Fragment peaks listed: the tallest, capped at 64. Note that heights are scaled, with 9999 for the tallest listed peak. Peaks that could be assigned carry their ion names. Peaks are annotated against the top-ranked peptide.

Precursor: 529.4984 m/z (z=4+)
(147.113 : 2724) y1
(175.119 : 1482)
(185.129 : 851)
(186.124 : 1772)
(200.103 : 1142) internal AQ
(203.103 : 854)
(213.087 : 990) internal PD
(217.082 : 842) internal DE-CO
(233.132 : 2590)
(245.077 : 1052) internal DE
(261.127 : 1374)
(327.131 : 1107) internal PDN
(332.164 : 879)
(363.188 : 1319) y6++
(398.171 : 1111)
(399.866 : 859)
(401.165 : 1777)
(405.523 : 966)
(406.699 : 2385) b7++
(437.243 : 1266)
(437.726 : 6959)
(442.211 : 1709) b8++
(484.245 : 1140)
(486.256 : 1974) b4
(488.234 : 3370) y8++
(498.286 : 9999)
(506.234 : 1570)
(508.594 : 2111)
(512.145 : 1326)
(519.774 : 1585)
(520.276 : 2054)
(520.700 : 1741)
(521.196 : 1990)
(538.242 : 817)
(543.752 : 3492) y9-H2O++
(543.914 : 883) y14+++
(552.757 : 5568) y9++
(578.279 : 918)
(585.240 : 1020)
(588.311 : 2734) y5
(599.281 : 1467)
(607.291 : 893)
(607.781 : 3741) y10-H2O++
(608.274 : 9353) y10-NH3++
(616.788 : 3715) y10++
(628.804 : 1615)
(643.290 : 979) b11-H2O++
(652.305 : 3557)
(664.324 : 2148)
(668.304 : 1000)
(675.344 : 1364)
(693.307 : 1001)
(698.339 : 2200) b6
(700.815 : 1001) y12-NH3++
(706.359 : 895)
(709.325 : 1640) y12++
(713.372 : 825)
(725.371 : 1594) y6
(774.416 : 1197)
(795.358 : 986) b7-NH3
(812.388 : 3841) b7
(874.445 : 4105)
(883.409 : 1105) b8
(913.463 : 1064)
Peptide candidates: {"IKDEPDNAQEYSHGQQQK": "99%"}
Monoisotopic mass: 2113.9665 Da | Share of listed intensity explained: 47% | Neutral mass: 2113.964 Da

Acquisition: The sample is from Homo sapiens. His10-SUMO-2 conjugates purified in one step under denaturing conditions, digested, and analysed by label-free LC-MS/MS on a Q Exactive. Experimental condition: strain: U2OS; treatment: untreated; time: 0 h; extract: His10-SUMO-2 conjugate purification (denaturing). Proteolytic enzyme: trypsin. Peptides were fragmented with HCD.